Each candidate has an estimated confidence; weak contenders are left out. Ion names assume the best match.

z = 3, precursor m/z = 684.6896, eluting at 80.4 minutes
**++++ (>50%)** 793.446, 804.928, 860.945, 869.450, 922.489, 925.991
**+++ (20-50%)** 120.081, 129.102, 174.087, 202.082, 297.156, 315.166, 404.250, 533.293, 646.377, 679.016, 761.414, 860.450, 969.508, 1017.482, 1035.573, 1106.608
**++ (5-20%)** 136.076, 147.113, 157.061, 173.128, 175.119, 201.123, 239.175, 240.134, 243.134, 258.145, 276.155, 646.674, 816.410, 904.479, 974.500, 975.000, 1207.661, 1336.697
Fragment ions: 147.11 is y1; 276.16 is y2; 404.25 is y3; 533.29 is y4; 646.38 is y5; 793.45 is y6; 922.49 is y7; 1035.57 is y8; 1106.61 is y9; 1207.66 is y10; 1336.70 is y11; 761.41 is y13++; 804.93 is y14++; 869.45 is y15++; 925.99 is y16++; 969.51 is y17++; 646.67 is y17+++; 202.08 is b2; 315.17 is b3; 1017.48 is b10; 129.10 is y1-H2O; 258.15 is y2-H2O; 904.48 is y7-H2O; 860.45 is y15-H2O++; 297.16 is b3-H2O; 174.09 is a2; 679.02 is precursor-NH3+++; 173.13 is internal SL-CO; 201.12 is internal SL; 243.13 is internal LE; 120.08 is immonium F; 860.95 is y15-H2O++ 13C
Best hit: NSLESGKETALEFLEKEK
Probability correct: 0.99
Modified residues: none
Molecular formula: C89H146N22O33
Calculated monoisotopic mass: 2051.0423 Da
Intensity explained: 89%
Bonds covered: 16 of 17
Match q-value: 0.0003
From protein: Structural maintenance of chromosomes protein 4 (SMC4, Q12267)
Location: 369-386
Organism: Saccharomyces cerevisiae
Precursor neutral mass: 2051.047 Da
Order taken from the database: G6-K7

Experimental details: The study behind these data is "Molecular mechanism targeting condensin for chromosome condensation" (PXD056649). Source species: Saccharomyces cerevisiae. Purified proteins crosslinked with BS3 (or EDC/NHS), resolved by SDS-PAGE, bands reduced, alkylated, digested with GluC plus trypsin or trypsin only; EASY-Spray 50 cm C18 nanoLC, Orbitrap Fusion Lumos, high/high MS and MS2 in Orbitrap. The sample: material: recombinant full-length Sgo1 with condensin holo-complex; treatment: BS3 crosslinking; extract: gel band, GluC then trypsin digest. Enzymatic digestion was performed using trypsin. Measured on Orbitrap Fusion Lumos.